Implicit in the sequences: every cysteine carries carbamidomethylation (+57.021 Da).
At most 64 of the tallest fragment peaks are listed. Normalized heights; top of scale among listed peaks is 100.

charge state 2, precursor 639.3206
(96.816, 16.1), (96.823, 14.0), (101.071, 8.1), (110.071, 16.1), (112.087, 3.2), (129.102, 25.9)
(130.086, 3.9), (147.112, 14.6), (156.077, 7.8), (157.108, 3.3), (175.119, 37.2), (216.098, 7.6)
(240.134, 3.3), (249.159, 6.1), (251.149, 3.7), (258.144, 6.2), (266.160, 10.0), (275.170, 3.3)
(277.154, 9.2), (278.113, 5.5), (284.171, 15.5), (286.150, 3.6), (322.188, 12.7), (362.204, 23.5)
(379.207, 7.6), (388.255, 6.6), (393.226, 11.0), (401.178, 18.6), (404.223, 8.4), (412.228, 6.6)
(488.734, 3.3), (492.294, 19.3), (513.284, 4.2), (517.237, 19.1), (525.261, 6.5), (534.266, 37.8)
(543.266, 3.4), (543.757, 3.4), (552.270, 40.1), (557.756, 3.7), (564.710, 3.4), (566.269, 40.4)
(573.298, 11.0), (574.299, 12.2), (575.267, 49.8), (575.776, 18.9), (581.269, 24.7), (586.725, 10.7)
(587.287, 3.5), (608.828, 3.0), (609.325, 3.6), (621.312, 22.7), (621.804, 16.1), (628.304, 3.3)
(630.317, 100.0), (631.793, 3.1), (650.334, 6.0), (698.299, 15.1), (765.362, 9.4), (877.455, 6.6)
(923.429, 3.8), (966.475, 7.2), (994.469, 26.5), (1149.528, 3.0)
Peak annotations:
ion	m/z
y1	147.112
y2	284.171
y4	412.228
y6	650.334
y8	877.455
b2	286.150
b3	401.178
b5	628.304
b6	765.362
b8	923.429
b9	994.469
b10++	566.269
y1-H2O	129.102
y1-NH3	130.086
y2-H2O	266.160
y10-H2O++	552.270
b9-H2O++	488.734
b10-NH3++	557.756
a9	966.475
prec-H2O++	630.317
immonium H	110.071
immonium R-NH3	112.087
Top candidate: REDLNHTGAHK, probability 99%
Modifications: none; Error: -0.5 ppm; Bonds covered: 8 of 10; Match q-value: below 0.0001

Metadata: Sample details: organism: Synechococcus; treatment: uninfected. Proteolytic enzyme: trypsin. Instrument used: Q Exactive. Fragmentation used: HCD.